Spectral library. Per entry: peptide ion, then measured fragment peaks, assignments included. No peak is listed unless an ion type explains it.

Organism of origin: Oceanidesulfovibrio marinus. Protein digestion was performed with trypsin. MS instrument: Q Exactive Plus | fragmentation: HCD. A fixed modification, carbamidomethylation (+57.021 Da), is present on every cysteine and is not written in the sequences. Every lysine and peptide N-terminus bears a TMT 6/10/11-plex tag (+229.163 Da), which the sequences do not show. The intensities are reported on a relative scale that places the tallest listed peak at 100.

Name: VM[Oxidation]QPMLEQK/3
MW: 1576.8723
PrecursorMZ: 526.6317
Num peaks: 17
101.071 9 Q immonium
215.139 6 LE-CO internal
229.100 7 PM internal
230.170 29 tag ion
243.134 8 LE internal
244.156 7 y(2)-NH3(2+)
329.237 7 b(1)
376.275 57 y(1)
476.269 16 b(2)
487.306 14 y(2)-NH3
504.333 48 y(2)
540.334 7 b(3)-CH4SO
604.331 100 b(3)
615.365 11 y(3)-H2O
633.375 45 y(3)
746.459 36 y(4)
832.424 30 b(5)
ID confidence: 99%

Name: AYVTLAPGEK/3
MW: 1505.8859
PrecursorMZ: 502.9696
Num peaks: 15
230.170 21 tag ion
284.124 6 PGE internal
301.207 7 b(1)
330.199 100 y(4)(2+)
365.717 5 y(5)(2+)
376.275 32 y(1)
464.270 16 b(2)
505.317 17 y(2)
562.339 63 y(3)
646.376 40 b(4)-H2O
659.392 73 y(4)
664.386 55 b(4)
759.461 10 b(5)-H2O
777.470 30 b(5)
848.508 18 b(6)
ID confidence: 99%

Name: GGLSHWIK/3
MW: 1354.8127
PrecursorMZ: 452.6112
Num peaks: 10
110.071 100 H immonium
159.091 75 W immonium
230.169 75 tag ion
341.196 31 b(5)(2+)
376.274 75 y(1)
457.296 13 b(3)
489.358 93 y(2)
544.327 61 b(4)
675.436 40 y(3)
681.386 31 b(5)
ID confidence: 99%

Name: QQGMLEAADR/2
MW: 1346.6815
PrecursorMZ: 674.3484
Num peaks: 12
112.087 7 R-NH3 immonium
158.092 9 y(1)-NH3
175.119 100 y(1)
230.170 31 tag ion
273.119 11 y(2)-NH3
290.145 6 y(2)
358.228 12 b(1)
432.219 11 y(4)
665.828 9 precursor-NH3(2+)
787.433 5 b(5)
916.475 8 b(6)
1173.580 8 b(9)
ID confidence: 99%